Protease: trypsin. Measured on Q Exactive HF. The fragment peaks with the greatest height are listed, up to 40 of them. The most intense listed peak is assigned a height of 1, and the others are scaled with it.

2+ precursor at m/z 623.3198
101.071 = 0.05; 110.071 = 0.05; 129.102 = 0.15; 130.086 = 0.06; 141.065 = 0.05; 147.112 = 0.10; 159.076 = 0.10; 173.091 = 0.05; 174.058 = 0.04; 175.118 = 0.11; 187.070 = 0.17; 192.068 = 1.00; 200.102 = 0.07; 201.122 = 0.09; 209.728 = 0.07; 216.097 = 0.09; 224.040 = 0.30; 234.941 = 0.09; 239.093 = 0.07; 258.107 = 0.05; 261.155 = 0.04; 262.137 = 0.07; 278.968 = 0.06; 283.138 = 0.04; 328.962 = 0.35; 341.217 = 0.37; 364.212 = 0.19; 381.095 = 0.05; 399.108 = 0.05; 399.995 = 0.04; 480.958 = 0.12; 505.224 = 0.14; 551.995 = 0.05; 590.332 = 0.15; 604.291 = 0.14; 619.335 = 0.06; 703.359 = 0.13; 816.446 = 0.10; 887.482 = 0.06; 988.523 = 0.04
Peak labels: y1 +K (147.112); y2 +D (262.137); y5 +GAD (505.224); y6 +V (604.291); y7 +V (703.359); y8 +L (816.446); y9 +A (887.482); y10 +T (988.523); b2 +GE (187.070); b3 +A (258.107); y1-H2O (129.102); y1-NH3 (130.086); a2 (159.076)
Leading candidate: GEATALVVGADDK, very high
Mods: none | Calculated monoisotopic mass: 1244.6248 Da | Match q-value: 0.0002